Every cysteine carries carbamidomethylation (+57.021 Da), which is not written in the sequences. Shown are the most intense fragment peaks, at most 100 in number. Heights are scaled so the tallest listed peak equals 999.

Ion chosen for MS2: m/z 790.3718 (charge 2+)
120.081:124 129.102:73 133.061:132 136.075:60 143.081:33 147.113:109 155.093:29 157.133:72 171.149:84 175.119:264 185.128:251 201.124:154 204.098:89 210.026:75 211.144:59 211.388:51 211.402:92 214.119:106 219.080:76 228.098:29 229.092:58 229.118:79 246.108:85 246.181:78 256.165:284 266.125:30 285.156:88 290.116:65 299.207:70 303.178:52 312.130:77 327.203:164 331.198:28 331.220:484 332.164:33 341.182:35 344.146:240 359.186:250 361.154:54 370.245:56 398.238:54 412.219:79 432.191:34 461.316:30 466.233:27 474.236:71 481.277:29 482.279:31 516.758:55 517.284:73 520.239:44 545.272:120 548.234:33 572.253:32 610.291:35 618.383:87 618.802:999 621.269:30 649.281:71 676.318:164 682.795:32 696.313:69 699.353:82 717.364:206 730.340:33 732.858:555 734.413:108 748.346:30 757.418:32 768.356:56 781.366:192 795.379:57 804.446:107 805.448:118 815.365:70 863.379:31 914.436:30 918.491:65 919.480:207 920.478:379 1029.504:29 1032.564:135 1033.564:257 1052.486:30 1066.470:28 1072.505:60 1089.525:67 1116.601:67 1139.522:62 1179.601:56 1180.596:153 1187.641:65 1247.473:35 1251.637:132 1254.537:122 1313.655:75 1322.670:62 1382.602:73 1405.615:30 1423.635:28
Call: DLDFGTVDAEADRR (0.99)
Calculated monoisotopic mass: 1578.7274 Da | Share of listed intensity explained: 42% | Backbone bonds with an ion: 11 of 13 | Species: Synechocystis sp. | Precursor neutral mass: 1578.729 Da
Annotated peaks: 120.081 -> immonium F; 175.119 -> y1; 201.124 -> a2; 229.118 -> b2; 331.220 -> y2; 344.146 -> b3; 466.233 -> y8++; 516.758 -> y9++; 517.284 -> y4; 520.239 -> a5; 545.272 -> y10++; 548.234 -> b5; 610.291 -> y11-NH3++; 618.802 -> y11++; 649.281 -> b6; 676.318 -> y12++; 699.353 -> y6-H2O; 717.364 -> y6; 730.340 -> b7-H2O; 732.858 -> y13++; 748.346 -> b7; 781.366 -> parent-H2O++; 815.365 -> y7-NH3; 863.379 -> b8; 914.436 -> y8-NH3; 1072.505 -> y10-NH3; 1089.525 -> y10; 1405.615 -> b13

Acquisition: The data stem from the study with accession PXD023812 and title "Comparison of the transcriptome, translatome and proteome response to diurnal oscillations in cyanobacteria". Taxonomy: Synechocystis sp. PCC 6803 substr. GT-I. Experimental condition: strain: PCC 6803 substrain GT-I; material: cells; medium: BG-11; setting: turbidostat photobioreactor, artificial day-night light regime, 7% CO2. Cleavage enzyme: trypsin. Acquisition: HCD on Q Exactive HF.